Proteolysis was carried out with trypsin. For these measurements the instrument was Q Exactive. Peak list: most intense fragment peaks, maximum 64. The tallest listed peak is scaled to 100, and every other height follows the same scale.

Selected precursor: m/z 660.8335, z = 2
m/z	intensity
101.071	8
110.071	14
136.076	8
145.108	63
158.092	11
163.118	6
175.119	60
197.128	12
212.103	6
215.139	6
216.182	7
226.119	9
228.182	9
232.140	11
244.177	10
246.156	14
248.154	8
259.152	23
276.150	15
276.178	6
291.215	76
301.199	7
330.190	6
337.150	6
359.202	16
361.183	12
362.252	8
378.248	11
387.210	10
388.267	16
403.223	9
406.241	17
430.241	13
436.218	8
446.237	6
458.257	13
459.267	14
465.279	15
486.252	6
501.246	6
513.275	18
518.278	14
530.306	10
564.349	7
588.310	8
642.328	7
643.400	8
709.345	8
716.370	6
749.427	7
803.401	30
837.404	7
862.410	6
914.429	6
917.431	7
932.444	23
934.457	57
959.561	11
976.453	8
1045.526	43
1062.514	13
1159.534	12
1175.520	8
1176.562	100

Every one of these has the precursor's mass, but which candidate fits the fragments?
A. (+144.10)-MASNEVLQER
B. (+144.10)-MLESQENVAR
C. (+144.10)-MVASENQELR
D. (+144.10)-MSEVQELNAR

B fits best.

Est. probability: 0.90
Fragment ions:
101.071 imm Q
145.108 intact tag
158.092 y1-17
175.119 y1
246.156 y2
248.154 a1
276.150 b1
459.267 y4
518.278 b3
588.310 y5
716.370 y6
803.401 y7
862.410 b6
914.429 y8-18
932.444 y8
976.453 b7
1045.526 y9